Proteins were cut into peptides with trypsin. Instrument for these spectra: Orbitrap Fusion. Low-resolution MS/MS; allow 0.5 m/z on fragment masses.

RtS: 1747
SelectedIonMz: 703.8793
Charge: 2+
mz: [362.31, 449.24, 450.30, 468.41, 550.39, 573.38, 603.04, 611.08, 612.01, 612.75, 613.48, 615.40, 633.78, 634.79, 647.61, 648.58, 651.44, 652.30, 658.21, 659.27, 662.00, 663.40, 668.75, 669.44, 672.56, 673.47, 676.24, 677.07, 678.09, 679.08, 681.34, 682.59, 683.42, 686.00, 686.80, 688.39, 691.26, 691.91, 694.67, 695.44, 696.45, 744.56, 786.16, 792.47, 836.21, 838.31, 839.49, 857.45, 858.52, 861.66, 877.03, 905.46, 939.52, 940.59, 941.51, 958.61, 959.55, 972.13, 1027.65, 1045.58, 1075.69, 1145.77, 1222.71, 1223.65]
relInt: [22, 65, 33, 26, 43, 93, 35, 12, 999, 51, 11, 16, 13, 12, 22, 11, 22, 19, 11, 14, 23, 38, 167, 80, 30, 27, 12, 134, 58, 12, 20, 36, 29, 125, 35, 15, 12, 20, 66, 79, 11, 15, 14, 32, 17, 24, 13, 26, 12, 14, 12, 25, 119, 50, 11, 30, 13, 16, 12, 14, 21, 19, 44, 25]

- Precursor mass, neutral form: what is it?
  1405.744 Da, where the mass equals 2 times (m/z − 1.00728).

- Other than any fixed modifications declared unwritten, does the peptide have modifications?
  No modifications to list.

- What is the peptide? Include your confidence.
  LAPSVFELTSNTK [0.99]

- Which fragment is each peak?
  y(3)	362.31
y(4)	449.24
b(5)	468.41
y(5)	550.39
y(11)++	612.01
b(6)	615.40
y(6)	663.40
y(7)	792.47
b(8)	857.45
b(8) M+1	858.52
y(8)	939.52
b(9)	958.61
b(9) M+1	959.55
y(11)	1222.71
y(11) M+1	1223.65

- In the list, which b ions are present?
  b5, b6, b8 and b9.

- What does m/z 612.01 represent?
  The annotation at m/z 612.01 is y(11)++, which stands for the last 11 residues (PSVFELTSNTK), charge 2+.

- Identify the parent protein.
  Trimethylamine methyltransferase family protein (B2M23_02970, A0AAC9QRS6), residues 65 to 77.

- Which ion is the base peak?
  Ion y(11)++ is the peak at m/z 612.01: the last 11 residues (PSVFELTSNTK), charge 2+.